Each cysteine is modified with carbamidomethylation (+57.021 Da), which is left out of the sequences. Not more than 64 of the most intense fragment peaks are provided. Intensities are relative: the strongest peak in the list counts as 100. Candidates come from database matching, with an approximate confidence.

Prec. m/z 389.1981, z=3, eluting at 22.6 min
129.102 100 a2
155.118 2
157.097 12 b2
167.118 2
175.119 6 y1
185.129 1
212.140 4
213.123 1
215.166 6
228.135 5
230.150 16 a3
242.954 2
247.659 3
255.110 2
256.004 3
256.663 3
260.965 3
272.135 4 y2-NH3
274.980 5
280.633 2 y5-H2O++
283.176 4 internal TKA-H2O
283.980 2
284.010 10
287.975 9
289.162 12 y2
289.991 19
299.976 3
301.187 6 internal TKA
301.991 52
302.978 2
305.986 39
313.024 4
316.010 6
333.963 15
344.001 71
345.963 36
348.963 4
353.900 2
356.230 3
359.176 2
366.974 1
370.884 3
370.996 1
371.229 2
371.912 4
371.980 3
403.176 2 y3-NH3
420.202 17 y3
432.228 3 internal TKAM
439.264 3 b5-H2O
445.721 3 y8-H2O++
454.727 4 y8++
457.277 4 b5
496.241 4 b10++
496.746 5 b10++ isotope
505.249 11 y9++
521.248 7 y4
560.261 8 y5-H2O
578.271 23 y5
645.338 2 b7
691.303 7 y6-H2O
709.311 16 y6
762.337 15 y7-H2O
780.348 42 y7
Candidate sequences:
1) GVTKAMGTMNR (0.99)
Chemical formula: C46H84N16O15S2
Calculated mass: 1164.5743 Da
Precursor neutral mass: 1164.572 Da
Order taken from the database: G1-V2

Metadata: Species sampled: Homo sapiens. The sample was digested using trypsin. How were the ions fragmented? By HCD.